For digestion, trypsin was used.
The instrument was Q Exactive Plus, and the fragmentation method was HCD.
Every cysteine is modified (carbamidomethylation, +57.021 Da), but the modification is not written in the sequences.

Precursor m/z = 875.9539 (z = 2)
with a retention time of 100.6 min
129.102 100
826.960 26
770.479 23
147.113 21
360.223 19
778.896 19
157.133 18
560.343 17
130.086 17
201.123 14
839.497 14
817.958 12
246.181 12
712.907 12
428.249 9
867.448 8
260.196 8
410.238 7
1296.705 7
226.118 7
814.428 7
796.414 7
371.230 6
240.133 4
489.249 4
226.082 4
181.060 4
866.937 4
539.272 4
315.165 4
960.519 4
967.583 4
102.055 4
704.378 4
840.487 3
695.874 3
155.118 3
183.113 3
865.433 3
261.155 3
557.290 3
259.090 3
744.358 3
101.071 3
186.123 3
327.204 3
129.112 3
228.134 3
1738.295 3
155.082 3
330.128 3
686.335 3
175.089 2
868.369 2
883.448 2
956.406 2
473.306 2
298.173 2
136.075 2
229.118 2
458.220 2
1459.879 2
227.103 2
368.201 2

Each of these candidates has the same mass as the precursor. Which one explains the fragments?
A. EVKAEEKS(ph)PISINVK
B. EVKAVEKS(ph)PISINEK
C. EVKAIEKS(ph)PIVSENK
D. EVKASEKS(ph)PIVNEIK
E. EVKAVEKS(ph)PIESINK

EVKAEEKS(ph)PISINVK, listed as A.

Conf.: very high, 99%
Identified fragments: 102.055 is a1, 129.102 is y1-H2O, 130.086 is y1-NH3, 147.113 is y1, 201.123 is a2, 228.134 is int. IN, 229.118 is b2, 246.181 is y2, 259.090 is int. EE, 298.173 is int. PIS, 315.165 is int. SIN, 327.204 is int. INV, 330.128 is int. AEE, 360.223 is y3, 410.238 is b4-H2O, 428.249 is b4, 458.220 is int. KAEE, 473.306 is y4, 539.272 is b5-H2O, 557.290 is b5, 560.343 is y5, 686.335 is b6, 704.378 is b13-H3PO4^2, 712.907 is y13-H3PO4^2, 744.358 is b13-H2O^2, 770.479 is y7, 796.414 is b7-H2O, 814.428 is b7, 826.960 is parent-H3PO4^2, 839.497 is y8-H3PO4, 866.937 is parent-H2O^2, 867.448 is parent-NH3^2, 883.448 is b8-H3PO4, 967.583 is y9-H3PO4, 1296.705 is y12-H3PO4